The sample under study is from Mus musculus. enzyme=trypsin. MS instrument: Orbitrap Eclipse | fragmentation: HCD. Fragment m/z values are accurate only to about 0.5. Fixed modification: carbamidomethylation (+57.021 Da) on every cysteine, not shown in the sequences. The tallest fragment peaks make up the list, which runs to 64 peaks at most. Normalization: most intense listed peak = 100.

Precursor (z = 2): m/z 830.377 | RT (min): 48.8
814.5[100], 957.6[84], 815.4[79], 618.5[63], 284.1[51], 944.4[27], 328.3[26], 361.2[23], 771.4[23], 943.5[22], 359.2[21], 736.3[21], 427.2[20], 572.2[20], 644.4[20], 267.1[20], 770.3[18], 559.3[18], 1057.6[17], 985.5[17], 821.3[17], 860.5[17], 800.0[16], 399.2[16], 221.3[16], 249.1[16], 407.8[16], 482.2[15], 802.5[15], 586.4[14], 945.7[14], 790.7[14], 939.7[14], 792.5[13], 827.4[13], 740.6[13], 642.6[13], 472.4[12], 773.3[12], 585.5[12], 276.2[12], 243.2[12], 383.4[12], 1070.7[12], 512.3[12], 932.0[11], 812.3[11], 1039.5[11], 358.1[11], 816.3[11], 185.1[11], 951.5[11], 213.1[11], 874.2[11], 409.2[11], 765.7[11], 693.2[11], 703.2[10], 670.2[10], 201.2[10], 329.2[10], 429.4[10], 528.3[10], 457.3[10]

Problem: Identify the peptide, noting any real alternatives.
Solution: EHCYIPSTFSQYK
Reliability: very high
Runners-up: none close

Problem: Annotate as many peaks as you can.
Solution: 249.1 -> b2-H2O, 267.1 -> b2, 399.2 -> a3, 409.2 -> b3-H2O, 427.2 -> b3, 572.2 -> b4-H2O, 703.2 -> b5, 773.3 -> y6, 821.3 -> prec-H2O²⁺, 860.5 -> y7, 957.6 -> y8, 1070.7 -> y9

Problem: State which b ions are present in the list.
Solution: b2, b3 and b5.

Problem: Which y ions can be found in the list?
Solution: y6, y7, y8 and y9.

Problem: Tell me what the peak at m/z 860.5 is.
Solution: The signal at m/z 860.5 corresponds to y7, namely the last 7 residues (STFSQYK), charge 1+.

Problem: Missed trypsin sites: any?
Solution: None.